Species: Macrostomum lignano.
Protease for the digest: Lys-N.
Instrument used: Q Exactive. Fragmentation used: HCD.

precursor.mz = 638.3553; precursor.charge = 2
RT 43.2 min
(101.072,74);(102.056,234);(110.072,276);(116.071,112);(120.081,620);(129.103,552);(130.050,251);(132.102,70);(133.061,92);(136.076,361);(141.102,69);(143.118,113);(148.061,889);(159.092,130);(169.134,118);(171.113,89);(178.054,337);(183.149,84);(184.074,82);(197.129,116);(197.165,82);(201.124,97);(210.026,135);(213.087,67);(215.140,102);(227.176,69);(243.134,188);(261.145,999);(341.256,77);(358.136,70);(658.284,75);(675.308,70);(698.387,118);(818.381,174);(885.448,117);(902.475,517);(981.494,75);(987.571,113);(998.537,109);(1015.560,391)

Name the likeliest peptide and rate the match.
- KVINNEFGILE, 99%

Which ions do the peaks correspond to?
102.056  Imm-E
120.081  Imm-F
130.050  y1-H2O
143.118  internal GI-CO
148.061  y1
171.113  internal GI
227.176  internal IL
243.134  y2-H2O
261.145  y2
341.256  b3
358.136  internal NNE
698.387  b6
885.448  b8-NH3
902.475  b8
987.571  a9
998.537  b9-NH3
1015.560  b9